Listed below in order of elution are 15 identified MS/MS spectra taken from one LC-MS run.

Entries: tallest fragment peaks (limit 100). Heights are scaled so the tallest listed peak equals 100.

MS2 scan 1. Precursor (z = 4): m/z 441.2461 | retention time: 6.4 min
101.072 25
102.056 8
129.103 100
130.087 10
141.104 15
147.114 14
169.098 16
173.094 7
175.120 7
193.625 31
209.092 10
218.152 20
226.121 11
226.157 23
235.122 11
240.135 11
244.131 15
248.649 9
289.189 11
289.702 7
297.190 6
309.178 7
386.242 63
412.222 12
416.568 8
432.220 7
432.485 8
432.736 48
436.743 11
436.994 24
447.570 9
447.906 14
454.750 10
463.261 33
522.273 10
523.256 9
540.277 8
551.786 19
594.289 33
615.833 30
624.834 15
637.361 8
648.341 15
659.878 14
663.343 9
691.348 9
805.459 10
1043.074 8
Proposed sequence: EADKPAPKPADKQPAAK
Confidence: highly likely
Modified residues: none; Formula: C77H128N22O25; Bond coverage: 7 of 16; From protein: Mechanosensitive ion channel protein (C3Y92_12630, A0A4P6HLZ3)
Peak labels: 101.07 (immonium Q), 102.06 (a1), 129.10 (y1-H2O), 130.09 (y1-NH3), 141.10 (internal PA-CO), 147.11 (y1), 169.10 (internal PA), 173.09 (a2), 193.63 (y4²⁺), 218.15 (y2), 226.12 (internal QP), 226.16 (internal KP), 240.14 (internal PAA), 244.13 (internal DK), 289.19 (y3), 309.18 (y9³⁺), 386.24 (y4), 412.22 (internal ADKP), 436.74 (parent-H2O⁴⁺), 436.99 (parent-NH3⁴⁺), 454.75 (y9-NH3²⁺), 463.26 (y9²⁺), 523.26 (b5-H2O), 540.28 (internal PADKQ), 551.79 (b11-H2O²⁺), 594.29 (b6-H2O), 615.83 (b12-H2O²⁺), 624.83 (b12²⁺), 659.88 (y13²⁺), 691.35 (b7-H2O)

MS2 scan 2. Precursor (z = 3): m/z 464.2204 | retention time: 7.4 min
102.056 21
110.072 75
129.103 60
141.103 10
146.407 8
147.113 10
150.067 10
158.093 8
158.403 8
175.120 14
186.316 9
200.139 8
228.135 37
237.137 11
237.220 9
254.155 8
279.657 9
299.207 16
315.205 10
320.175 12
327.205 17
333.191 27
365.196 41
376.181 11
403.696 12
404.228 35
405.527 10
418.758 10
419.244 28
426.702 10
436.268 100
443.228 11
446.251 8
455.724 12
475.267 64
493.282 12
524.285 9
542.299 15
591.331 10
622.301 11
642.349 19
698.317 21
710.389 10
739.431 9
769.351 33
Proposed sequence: ISHGTSDAM[Oxidation]AASAR
Confidence: highly likely
Modified residues: oxidation on M9; Formula: C54H91N19O22S; Bond coverage: 6 of 13; From protein: Methyl-accepting chemotaxis protein (C3Y92_11605, A0A4P6HL20)
Peak labels: 110.07 (immonium H), 158.09 (y1-NH3), 175.12 (y1), 320.18 (b3-H2O), 333.19 (y3), 404.23 (y4), 475.27 (y5), 622.30 (y6), 698.32 (b7), 769.35 (b8)

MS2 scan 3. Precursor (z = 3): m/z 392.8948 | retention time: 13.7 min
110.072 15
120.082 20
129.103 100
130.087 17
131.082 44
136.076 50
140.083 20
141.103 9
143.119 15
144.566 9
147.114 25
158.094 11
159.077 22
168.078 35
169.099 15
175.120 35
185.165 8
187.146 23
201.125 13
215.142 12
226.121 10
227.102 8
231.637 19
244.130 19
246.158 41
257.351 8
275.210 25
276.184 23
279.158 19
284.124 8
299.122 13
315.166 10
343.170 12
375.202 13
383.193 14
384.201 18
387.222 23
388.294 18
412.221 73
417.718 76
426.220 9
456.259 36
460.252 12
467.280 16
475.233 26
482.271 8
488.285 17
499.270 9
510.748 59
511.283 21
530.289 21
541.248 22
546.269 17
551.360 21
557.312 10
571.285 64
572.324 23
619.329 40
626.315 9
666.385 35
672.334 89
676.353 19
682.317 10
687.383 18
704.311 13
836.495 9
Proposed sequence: KDPAVDYLKK
Confidence: almost certain
Modified residues: none; Formula: C54H89N13O16; Bond coverage: 8 of 9; From protein: Response regulatory domain-containing protein (C3Y92_11770, A0A4P6HL47)
Peak labels: 129.10 (y1-H2O), 130.09 (y1-NH3), 136.08 (immonium Y), 147.11 (y1), 226.12 (b2-H2O), 227.10 (b2-NH3), 244.13 (b2), 275.21 (y2), 276.18 (y4²⁺), 284.12 (internal DPA), 383.19 (internal DPAV), 387.22 (parent-NH3³⁺), 388.29 (y3), 412.22 (b4), 467.28 (y8²⁺), 511.28 (b5), 551.36 (y4), 626.32 (b6), 666.39 (y5), 836.50 (y7)

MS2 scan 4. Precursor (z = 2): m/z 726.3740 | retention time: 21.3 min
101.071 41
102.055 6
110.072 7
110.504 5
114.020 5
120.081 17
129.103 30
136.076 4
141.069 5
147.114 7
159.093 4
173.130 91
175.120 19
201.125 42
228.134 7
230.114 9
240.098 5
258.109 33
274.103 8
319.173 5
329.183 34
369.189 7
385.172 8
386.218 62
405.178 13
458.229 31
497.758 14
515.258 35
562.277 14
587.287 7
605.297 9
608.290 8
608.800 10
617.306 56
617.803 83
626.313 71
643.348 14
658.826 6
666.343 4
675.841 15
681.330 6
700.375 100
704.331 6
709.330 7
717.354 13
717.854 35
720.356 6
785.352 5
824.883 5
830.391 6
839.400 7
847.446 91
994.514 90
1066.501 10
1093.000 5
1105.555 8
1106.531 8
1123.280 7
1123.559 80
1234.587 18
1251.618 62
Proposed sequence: TVQEFFGKEPNR
Confidence: almost certain
Modified residues: none; Formula: C65H98N18O20; Bond coverage: 10 of 11; From protein: Chaperone protein DnaK (dnaK, A0A4P6HJ80)
Peak labels: 101.07 (immonium Q), 102.06 (immonium E), 120.08 (immonium F), 173.13 (a2), 175.12 (y1), 201.13 (b2), 228.13 (internal VQ), 230.11 (internal QE-CO), 240.10 (internal QE-H2O), 258.11 (internal QE), 329.18 (b3), 369.19 (y3-NH3), 386.22 (y3), 405.18 (internal QEF), 458.23 (b4), 497.76 (y8²⁺), 515.26 (y4), 562.28 (y9²⁺), 587.29 (b5-H2O), 605.30 (b5), 617.31 (y10-H2O²⁺), 617.80 (y10-NH3²⁺), 626.31 (y10²⁺), 643.35 (y5), 675.84 (y11²⁺), 700.38 (y6), 717.85 (parent-NH3²⁺), 847.45 (y7), 994.51 (y8), 1105.56 (y9-H2O), 1106.53 (y9-NH3), 1123.56 (y9), 1234.59 (y10-NH3), 1251.62 (y10)

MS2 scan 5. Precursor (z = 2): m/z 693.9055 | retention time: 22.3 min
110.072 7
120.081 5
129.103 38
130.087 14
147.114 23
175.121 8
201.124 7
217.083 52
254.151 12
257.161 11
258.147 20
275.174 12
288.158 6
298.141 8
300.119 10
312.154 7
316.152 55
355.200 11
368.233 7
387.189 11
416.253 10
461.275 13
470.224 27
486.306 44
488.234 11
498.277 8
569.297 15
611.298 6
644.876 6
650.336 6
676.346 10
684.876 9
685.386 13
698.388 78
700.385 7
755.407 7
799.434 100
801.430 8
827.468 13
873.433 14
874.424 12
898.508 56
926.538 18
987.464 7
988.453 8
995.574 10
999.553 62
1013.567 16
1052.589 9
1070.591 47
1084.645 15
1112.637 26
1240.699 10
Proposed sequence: LSDRELIVSVQK
Confidence: almost certain
Modified residues: none; Formula: C60H107N17O20; Bond coverage: 7 of 11; From protein: Methyltransferase domain-containing protein (C3Y92_10230, A0A4V0YQV1)
Peak labels: 129.10 (y1-H2O), 130.09 (y1-NH3), 147.11 (y1), 201.12 (b2), 257.16 (y2-H2O), 258.15 (y2-NH3), 275.17 (y2), 288.16 (a3), 298.14 (b3-H2O), 316.15 (b3), 461.28 (y4), 685.39 (parent-NH3²⁺), 827.47 (b7), 926.54 (b8), 1013.57 (b9), 1084.65 (a10), 1112.64 (b10), 1240.70 (b11)

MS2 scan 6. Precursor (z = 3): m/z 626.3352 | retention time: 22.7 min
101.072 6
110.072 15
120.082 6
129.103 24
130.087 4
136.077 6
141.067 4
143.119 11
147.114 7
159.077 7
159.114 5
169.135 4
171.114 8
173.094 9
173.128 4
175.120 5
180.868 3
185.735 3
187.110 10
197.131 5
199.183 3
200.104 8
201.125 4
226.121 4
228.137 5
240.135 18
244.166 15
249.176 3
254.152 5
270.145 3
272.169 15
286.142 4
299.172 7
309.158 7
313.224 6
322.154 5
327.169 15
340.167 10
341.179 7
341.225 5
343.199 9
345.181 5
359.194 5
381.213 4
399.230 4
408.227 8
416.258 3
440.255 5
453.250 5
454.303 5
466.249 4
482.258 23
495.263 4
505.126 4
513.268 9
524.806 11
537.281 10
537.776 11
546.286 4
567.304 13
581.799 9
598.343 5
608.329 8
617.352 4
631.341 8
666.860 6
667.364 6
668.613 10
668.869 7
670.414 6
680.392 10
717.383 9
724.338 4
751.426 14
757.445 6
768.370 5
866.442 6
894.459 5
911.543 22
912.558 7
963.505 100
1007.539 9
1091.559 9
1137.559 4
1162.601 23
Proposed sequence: GTVSVTAVAQPDALTGHPR
Confidence: almost certain
Modified residues: none; Formula: C80H133N25O27; Bond coverage: 15 of 18; From protein: histidine kinase (C3Y92_18670, A0A4P6HPD6)
Peak labels: 101.07 (immonium Q), 110.07 (immonium H), 141.07 (b2-H2O), 143.12 (internal AV-CO), 159.08 (b2), 159.11 (internal VS-CO), 171.11 (internal AV), 173.09 (internal TA), 173.13 (internal TV-CO), 175.12 (y1), 187.11 (internal VS), 200.10 (internal AQ), 201.13 (internal TV), 226.12 (internal QP), 240.14 (b3-H2O), 272.17 (y2), 299.17 (internal VAQ), 327.17 (b4-H2O), 343.20 (internal TAVA), 345.18 (b4), 359.19 (internal SVTA), 466.25 (y4), 482.26 (y9²⁺), 537.28 (y10-H2O²⁺), 537.78 (y10-NH3²⁺), 546.29 (y10²⁺), 567.30 (y5), 581.80 (y11²⁺), 631.34 (y12²⁺), 666.86 (y13²⁺), 667.36 (y13²⁺+i), 680.39 (y6), 717.38 (y14²⁺), 751.43 (y7), 866.44 (y8), 963.51 (y9), 1091.56 (y10), 1162.60 (y11)

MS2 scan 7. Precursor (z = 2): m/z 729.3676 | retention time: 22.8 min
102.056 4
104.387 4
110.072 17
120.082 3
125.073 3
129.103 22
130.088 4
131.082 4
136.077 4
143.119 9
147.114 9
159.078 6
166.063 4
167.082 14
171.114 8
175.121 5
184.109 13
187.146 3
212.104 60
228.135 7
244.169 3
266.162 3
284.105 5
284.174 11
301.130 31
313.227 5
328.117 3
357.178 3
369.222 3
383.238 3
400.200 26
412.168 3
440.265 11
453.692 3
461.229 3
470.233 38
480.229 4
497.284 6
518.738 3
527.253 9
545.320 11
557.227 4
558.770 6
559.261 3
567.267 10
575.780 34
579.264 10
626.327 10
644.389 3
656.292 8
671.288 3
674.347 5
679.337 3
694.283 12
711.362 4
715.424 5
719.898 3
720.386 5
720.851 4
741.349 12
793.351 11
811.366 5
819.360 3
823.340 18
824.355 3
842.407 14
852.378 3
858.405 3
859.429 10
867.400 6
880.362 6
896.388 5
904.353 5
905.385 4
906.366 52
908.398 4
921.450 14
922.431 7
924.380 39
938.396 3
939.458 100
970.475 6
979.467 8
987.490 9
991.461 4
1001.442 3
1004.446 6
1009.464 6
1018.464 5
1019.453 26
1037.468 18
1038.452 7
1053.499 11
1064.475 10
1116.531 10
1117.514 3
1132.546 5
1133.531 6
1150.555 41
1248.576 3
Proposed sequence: ILDHGGYFDAPPR
Confidence: highly likely
Modified residues: none; Formula: C67H96N18O19; Bond coverage: 6 of 12; From protein: Glutamine synthetase (C3Y92_17390, A0A4P6HRP6)
Peak labels: 110.07 (immonium H), 120.08 (immonium F), 136.08 (immonium Y), 175.12 (y1), 369.22 (y3), 440.27 (y4), 558.77 (y10²⁺), 720.85 (parent-NH3²⁺), 922.43 (y8), 979.47 (y9), 1018.46 (b9), 1116.53 (y10)

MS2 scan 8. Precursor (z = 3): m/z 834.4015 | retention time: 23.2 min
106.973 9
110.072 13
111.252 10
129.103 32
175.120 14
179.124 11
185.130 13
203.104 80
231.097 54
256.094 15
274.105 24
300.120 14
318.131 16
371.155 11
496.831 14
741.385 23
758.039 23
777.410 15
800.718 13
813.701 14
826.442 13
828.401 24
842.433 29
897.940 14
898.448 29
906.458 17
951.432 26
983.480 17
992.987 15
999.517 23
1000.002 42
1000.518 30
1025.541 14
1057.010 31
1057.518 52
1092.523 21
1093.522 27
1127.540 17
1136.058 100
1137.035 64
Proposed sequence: TESADWQMAHQADLDKLREEK
Confidence: highly likely
Modified residues: none; Formula: C105H165N31O38S; Bond coverage: 8 of 20; From protein: Uncharacterized protein (C3Y92_04595, A0A4P6HYW9)
Peak labels: 110.07 (immonium H), 129.10 (y1-H2O), 203.10 (y3²⁺), 231.10 (b2), 256.09 (internal SAD-H2O), 274.11 (internal SAD), 300.12 (b3-H2O), 318.13 (b3), 371.16 (b4-H2O), 741.39 (y12²⁺), 800.72 (y20³⁺), 828.40 (parent-H2O³⁺), 842.43 (y14²⁺), 897.94 (y15-NH3²⁺), 898.45 (y15-NH3²⁺+i), 906.46 (y15²⁺), 1057.01 (y17²⁺), 1057.52 (y17²⁺+i), 1092.52 (y18²⁺), 1127.54 (y19-NH3²⁺), 1136.06 (y19²⁺)

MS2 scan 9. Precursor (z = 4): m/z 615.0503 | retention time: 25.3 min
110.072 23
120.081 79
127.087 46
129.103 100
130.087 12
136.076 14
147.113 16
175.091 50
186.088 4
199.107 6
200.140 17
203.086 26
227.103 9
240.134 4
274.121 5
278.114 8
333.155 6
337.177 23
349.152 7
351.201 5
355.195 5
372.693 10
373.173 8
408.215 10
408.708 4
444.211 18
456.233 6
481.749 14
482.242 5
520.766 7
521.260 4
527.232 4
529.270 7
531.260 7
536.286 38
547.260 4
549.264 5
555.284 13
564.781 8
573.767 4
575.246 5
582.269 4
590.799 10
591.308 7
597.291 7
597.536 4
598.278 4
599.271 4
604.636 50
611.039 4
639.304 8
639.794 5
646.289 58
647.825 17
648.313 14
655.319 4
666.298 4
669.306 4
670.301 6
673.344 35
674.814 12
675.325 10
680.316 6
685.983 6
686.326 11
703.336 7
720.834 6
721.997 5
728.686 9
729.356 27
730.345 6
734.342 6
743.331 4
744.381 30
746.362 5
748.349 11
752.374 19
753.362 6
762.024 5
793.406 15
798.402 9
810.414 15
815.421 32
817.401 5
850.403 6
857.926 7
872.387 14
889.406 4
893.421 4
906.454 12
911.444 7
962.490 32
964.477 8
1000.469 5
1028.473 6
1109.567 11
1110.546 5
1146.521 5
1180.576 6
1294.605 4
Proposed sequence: AMAKEDPEKYNAFFAAHGQGFK
Confidence: almost certain
Modified residues: none; Formula: C112H161N29O32S; Bond coverage: 21 of 21; From protein: Chaperone protein HtpG (htpG, A0A4P6HHB8)
Peak labels: 110.07 (immonium H), 120.08 (immonium F), 129.10 (y1-H2O), 130.09 (y1-NH3), 136.08 (immonium Y), 147.11 (y1), 175.09 (a2), 186.09 (internal NA), 199.11 (internal PE-CO), 200.14 (internal AK), 203.09 (b2), 227.10 (internal PE), 240.13 (y4²⁺), 274.12 (b3), 278.11 (internal YN), 333.16 (internal NAF), 337.18 (y6²⁺), 349.15 (internal YNA), 351.20 (y3), 372.69 (y7²⁺), 373.17 (internal KED), 408.22 (y8²⁺), 444.21 (internal AKED), 481.75 (y9²⁺), 529.27 (y14³⁺), 531.26 (b5), 536.29 (y5), 555.28 (y10²⁺), 573.77 (b10-NH3²⁺), 582.27 (b10²⁺), 590.80 (y11²⁺), 597.29 (y21⁴⁺), 604.64 (y16³⁺), 639.30 (b11²⁺), 646.29 (b6), 647.83 (y12²⁺), 666.30 (b12-NH3²⁺), 673.34 (y6), 674.81 (b12²⁺), 685.98 (y18³⁺), 720.83 (y13-NH3²⁺), 722.00 (b20³⁺), 728.69 (y19³⁺), 729.36 (y13²⁺), 743.33 (b7), 744.38 (y7), 748.35 (b13²⁺), 752.37 (y20³⁺), 793.41 (y14²⁺), 798.40 (y8-NH3), 815.42 (y8), 857.93 (y15²⁺), 872.39 (b8), 906.45 (y16²⁺), 962.49 (y9), 1000.47 (b9), 1028.47 (y18²⁺), 1109.57 (y10), 1146.52 (b10-NH3), 1180.58 (y11)

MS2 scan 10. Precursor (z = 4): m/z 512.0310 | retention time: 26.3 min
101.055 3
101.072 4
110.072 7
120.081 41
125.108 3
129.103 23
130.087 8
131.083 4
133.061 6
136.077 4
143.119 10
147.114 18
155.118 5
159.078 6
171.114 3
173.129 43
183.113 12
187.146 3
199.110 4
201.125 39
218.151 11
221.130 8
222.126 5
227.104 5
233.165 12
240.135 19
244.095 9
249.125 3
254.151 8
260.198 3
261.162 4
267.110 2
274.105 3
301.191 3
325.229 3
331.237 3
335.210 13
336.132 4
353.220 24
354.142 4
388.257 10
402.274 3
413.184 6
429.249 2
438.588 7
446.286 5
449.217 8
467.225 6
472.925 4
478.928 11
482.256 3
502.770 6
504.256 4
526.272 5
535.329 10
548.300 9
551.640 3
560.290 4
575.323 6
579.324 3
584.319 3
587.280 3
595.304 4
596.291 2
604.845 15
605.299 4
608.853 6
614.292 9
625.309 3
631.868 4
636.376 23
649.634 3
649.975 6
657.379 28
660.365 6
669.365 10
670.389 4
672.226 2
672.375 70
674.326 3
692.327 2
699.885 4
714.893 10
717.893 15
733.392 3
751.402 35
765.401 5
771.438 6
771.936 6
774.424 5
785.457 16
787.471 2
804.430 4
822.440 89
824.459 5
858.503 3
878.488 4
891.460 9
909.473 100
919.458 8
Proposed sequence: LFDQLDPTEKAKDAALAAK
Confidence: almost certain
Modified residues: none; Formula: C91H149N23O30; Bond coverage: 10 of 18; From protein: Acyl-CoA dehydrogenase (C3Y92_01775, A0A4P6HGH3)
Peak labels: 101.07 (immonium Q), 120.08 (immonium F), 129.10 (y1-H2O), 130.09 (y1-NH3), 147.11 (y1), 201.13 (y2-NH3), 218.15 (y2), 233.17 (a2), 261.16 (b2), 402.27 (y4), 438.59 (y13³⁺), 608.85 (y12²⁺), 657.38 (y13²⁺), 714.89 (y14²⁺), 771.44 (y15²⁺), 771.94 (y15²⁺+i), 787.47 (y8), 858.50 (y9)
Likely interfering peptide: LSADTFGLAK [z=2] - 331.24 (y3), 388.26 (y4), 535.33 (y5), 636.38 (y6), 692.33 (b7), 751.40 (y7), 822.44 (y8), 909.47 (y9)

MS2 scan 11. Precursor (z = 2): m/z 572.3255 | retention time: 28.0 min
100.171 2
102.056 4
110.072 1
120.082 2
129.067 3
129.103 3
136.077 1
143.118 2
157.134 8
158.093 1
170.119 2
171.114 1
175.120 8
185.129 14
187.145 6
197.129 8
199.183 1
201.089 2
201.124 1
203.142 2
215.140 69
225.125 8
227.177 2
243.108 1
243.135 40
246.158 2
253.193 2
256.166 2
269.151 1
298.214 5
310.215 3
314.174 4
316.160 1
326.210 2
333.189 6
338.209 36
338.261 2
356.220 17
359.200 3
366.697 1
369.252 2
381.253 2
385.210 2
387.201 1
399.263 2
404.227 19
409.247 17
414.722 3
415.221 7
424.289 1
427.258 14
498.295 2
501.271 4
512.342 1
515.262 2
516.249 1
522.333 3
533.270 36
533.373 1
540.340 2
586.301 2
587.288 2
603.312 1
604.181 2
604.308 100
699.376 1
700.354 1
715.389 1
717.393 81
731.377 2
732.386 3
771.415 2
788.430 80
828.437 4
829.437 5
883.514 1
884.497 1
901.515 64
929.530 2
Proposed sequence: EILALAEASAR
Confidence: almost certain
Modified residues: none; Formula: C49H86N14O17; Bond coverage: 9 of 10; From protein: Chemotaxis protein (C3Y92_16585, A0A4P6HNF8)
Peak labels: 102.06 (a1), 157.13 (internal LA-CO), 158.09 (y1-NH3), 175.12 (y1), 185.13 (internal LA), 199.18 (internal IL-CO), 201.09 (internal AE), 215.14 (a2), 225.13 (b2-H2O), 227.18 (internal IL), 243.14 (b2), 246.16 (y2), 256.17 (internal ALA), 298.21 (internal ILA), 314.17 (internal LAE), 316.16 (y3-NH3), 333.19 (y3), 338.21 (b3-H2O), 356.22 (b3), 359.20 (y7²⁺), 369.25 (internal LALA), 385.21 (internal ALAE), 387.20 (y4-NH3), 399.26 (a4), 404.23 (y4), 409.25 (b4-H2O), 427.26 (b4), 515.26 (y5-H2O), 516.25 (y5-NH3), 522.33 (b5-H2O), 533.27 (y5), 540.34 (b5), 586.30 (y6-H2O), 604.31 (y6), 699.38 (y7-H2O), 717.39 (y7), 788.43 (y8), 901.52 (y9)

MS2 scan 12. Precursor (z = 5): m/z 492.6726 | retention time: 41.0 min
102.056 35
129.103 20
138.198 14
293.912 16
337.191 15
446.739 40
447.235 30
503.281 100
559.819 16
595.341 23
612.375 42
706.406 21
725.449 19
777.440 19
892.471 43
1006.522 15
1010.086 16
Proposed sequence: AKELGLIEASEEAILDATAHHLK
Confidence: highly likely
Modified residues: none; Formula: C108H179N29O36; Bond coverage: 8 of 22; From protein: Threonine synthase (thrC, A0A4P6I2E1)
Peak labels: 102.06 (immonium E), 129.10 (y1-H2O), 446.74 (y8²⁺), 503.28 (y9²⁺), 559.82 (y10²⁺), 595.34 (y11²⁺), 612.38 (b6), 706.41 (y6), 725.45 (b7), 777.44 (y7), 892.47 (y8)

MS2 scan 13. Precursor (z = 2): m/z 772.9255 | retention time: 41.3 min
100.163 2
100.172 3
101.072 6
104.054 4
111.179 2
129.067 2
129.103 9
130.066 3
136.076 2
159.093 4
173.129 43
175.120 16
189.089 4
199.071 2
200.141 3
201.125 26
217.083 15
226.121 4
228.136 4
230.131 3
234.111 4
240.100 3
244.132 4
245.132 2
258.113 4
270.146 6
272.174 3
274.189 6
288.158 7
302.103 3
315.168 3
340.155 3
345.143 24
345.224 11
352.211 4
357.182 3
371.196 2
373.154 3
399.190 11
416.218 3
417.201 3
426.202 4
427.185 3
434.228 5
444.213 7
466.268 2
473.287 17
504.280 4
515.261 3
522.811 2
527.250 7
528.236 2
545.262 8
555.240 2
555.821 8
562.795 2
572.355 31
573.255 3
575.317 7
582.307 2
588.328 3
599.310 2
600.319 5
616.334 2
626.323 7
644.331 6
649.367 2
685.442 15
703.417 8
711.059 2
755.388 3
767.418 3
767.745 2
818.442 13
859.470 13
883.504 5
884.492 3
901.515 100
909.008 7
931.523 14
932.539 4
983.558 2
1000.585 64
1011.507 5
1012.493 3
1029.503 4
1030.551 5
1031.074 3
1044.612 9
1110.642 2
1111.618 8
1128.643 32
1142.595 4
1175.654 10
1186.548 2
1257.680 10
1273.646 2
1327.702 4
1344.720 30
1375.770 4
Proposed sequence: SISEQVESIVQAVR
Confidence: almost certain
Modified residues: none; Formula: C65H113N19O24; Bond coverage: 11 of 13; From protein: Cell shape-determining protein MreB (mreB, A0A4P6HS81)
Peak labels: 101.07 (immonium Q), 173.13 (a2), 175.12 (y1), 189.09 (internal SE-CO), 199.07 (internal SE-H2O), 200.14 (internal QV-CO), 201.13 (b2), 217.08 (internal SE), 228.14 (internal QV), 240.10 (internal EQ-H2O), 258.11 (internal EQ), 270.15 (b3-H2O), 274.19 (y2), 288.16 (b3), 345.14 (internal SEQ), 345.22 (y3), 357.18 (internal EQV), 399.19 (b4-H2O), 417.20 (b4), 444.21 (internal SEQV), 473.29 (y4), 527.25 (b5-H2O), 528.24 (b5-NH3), 545.26 (b5), 555.82 (y10-H2O²⁺), 572.36 (y5), 616.33 (a6), 626.32 (b6-H2O), 644.33 (b6), 685.44 (y6), 883.50 (y8-H2O), 884.49 (y8-NH3), 901.52 (y8), 983.56 (y9-NH3), 1000.59 (y9), 1110.64 (y10-H2O), 1111.62 (y10-NH3), 1128.64 (y10), 1257.68 (y11), 1327.70 (y12-NH3), 1344.72 (y12)
Likely interfering peptide: WADKVGGDISIMLLDKASLER [z=3] - 373.15 (b3), 504.28 (y4), 575.32 (y5), 600.32 (b5), 703.42 (y6), 818.44 (y7), 931.52 (y8), 1029.50 (b10), 1044.61 (y9), 1142.60 (b11), 1175.65 (y10), 1375.77 (y12)

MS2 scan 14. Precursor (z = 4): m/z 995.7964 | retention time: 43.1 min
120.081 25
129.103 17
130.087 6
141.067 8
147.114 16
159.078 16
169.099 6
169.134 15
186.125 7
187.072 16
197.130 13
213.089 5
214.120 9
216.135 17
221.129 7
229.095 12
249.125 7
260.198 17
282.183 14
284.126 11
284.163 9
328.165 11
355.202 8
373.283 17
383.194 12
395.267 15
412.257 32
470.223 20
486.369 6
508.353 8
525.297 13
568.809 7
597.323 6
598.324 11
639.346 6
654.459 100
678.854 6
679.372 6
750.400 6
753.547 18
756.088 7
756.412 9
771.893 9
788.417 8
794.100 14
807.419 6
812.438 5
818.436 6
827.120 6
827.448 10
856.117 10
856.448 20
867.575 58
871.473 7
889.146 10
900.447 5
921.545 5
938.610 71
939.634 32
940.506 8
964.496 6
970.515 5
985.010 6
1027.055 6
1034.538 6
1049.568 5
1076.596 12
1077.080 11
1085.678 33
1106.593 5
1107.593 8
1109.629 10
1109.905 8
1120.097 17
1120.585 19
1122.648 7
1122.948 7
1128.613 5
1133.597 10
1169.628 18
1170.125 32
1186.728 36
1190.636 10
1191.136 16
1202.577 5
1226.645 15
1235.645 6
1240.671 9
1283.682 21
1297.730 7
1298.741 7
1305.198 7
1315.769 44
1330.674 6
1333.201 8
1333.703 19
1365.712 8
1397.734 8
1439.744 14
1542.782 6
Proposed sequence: GEPVSKPPFPAQSGYWAKPTIVNNVETFANVPAIIIK
Confidence: almost certain
Modified residues: none; Formula: C187H287N45O51; Bond coverage: 24 of 36; From protein: NADH-quinone oxidoreductase subunit F (C3Y92_00835, A0A4P6HFD4)
Peak labels: 120.08 (immonium F), 129.10 (y1-H2O), 130.09 (y1-NH3), 147.11 (y1), 159.08 (a2), 169.10 (internal PA), 169.13 (internal PV-CO), 186.13 (internal VN-CO), 187.07 (b2), 197.13 (internal PV), 214.12 (internal VN), 216.14 (internal SK), 221.13 (internal TF-CO), 229.10 (internal NN), 249.13 (internal TF), 260.20 (y2), 282.18 (internal PAI), 284.13 (b3), 284.16 (internal PVS), 328.17 (internal VNN), 355.20 (a4), 373.28 (y3), 383.19 (b4), 395.27 (internal PAII), 412.26 (internal PVSK), 470.22 (b5), 486.37 (y4), 508.35 (internal PAIII), 598.32 (b6), 654.46 (y6), 771.89 (b15²⁺), 856.12 (b24³⁺), 856.45 (b24³⁺+i), 867.58 (y8), 889.15 (b25³⁺), 900.45 (b17²⁺), 938.61 (y9), 964.50 (b18²⁺), 1085.68 (y10), 1107.59 (b11), 1120.10 (b21²⁺), 1169.63 (b22²⁺), 1170.13 (b22²⁺+i), 1186.73 (y11), 1226.65 (b23²⁺), 1235.65 (b12), 1283.68 (b24²⁺), 1298.74 (y12-NH3), 1315.77 (y12), 1333.20 (b25²⁺), 1333.70 (b25²⁺+i), 1397.73 (b26²⁺), 1439.74 (b27-NH3²⁺), 1542.78 (b15)

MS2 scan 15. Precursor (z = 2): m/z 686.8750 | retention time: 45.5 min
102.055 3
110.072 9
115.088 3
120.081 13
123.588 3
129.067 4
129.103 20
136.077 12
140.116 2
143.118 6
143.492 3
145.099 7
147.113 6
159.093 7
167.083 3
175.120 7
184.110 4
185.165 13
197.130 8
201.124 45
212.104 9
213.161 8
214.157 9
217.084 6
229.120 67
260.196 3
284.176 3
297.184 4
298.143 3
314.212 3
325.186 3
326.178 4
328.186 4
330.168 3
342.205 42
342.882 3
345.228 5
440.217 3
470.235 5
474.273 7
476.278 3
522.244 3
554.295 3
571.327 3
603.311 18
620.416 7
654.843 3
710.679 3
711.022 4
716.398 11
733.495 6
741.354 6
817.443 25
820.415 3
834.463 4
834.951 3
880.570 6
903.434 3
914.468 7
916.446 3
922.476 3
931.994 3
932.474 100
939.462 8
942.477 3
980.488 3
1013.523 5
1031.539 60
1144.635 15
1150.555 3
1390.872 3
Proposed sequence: DLLVDTLEEAVR
Confidence: almost certain
Modified residues: none; Formula: C59H101N15O22; Bond coverage: 9 of 11; From protein: Transcription termination/antitermination protein NusA (nusA, A0A4P6HLR2)
Peak labels: 102.06 (immonium E), 175.12 (y1), 185.17 (internal LV-CO), 201.12 (a2), 213.16 (internal LV), 217.08 (internal DT), 229.12 (b2), 314.21 (a3), 330.17 (internal DTL), 342.21 (b3), 345.23 (y3), 474.27 (y4), 603.31 (y5), 716.40 (y6), 817.44 (y7), 914.47 (y8-H2O), 932.47 (y8), 1013.52 (y9-H2O), 1031.54 (y9), 1144.64 (y10)

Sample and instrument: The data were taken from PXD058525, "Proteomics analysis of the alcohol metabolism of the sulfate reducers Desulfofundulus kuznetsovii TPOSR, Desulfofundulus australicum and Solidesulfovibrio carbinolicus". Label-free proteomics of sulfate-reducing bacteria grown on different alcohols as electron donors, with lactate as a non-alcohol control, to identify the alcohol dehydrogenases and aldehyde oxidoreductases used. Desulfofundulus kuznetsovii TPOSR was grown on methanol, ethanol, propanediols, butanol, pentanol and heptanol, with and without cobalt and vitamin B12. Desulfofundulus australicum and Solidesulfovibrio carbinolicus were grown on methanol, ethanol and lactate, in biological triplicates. Conditions of this sample: material: cells; genotype: wild type; treatment: electron donor: methanol; dose: 20 mM; medium: sulfate basal medium with cobalt and vitamin B12; time: mid-exponential phase. Digestion protease: trypsin. Setup: Orbitrap Exploris 480, HCD.